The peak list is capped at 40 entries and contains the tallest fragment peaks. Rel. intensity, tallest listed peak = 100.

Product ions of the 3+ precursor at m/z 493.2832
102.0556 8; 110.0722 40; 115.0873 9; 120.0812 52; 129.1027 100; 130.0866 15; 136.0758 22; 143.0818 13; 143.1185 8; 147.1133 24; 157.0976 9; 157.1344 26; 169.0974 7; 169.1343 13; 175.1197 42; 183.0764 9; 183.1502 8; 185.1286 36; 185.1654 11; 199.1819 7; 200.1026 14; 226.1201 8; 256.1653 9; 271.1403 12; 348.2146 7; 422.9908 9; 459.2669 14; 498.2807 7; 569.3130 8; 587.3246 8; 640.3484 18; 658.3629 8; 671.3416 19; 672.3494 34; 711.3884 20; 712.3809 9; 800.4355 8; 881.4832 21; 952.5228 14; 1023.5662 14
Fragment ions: {"175.1197": "y(1) +R", "498.2807": "y(4) +HSV", "569.3130": "y(5) +A", "640.3484": "y(6) +A", "711.3884": "y(7) +A", "881.4832": "y(9) +GL", "952.5228": "y(10) +A", "1023.5662": "y(11) +A", "185.1286": "b(2) +LA", "256.1653": "b(3) +A", "157.1344": "a(2)", "200.1026": "AAG internal", "271.1403": "AAQ internal", "110.0722": "imm H"}
Possible identities:
  LAAAQAAGLAAAHSVR: 99%
Elemental formula: C63H108N22O19
Precursor mass error: +7.9 ppm
Matched intensity: 39%
From protein: Biogenesis of lysosome-related organelles complex 1 subunit 3 (BLOC1S3, Q6QNY0)
Species: Homo sapiens

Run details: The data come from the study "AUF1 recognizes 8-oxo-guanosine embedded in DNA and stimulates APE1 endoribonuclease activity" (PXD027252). Source species: Homo sapiens. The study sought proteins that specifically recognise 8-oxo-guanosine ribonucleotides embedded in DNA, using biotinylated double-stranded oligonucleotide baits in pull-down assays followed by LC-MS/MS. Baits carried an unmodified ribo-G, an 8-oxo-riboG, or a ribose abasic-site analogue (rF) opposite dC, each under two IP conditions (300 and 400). Recorded for this sample: treatment: bait: dsDNA with 8-oxo-riboG. Proteins were proteolysed with trypsin. Mass spectrometer Q Exactive, fragmentation HCD.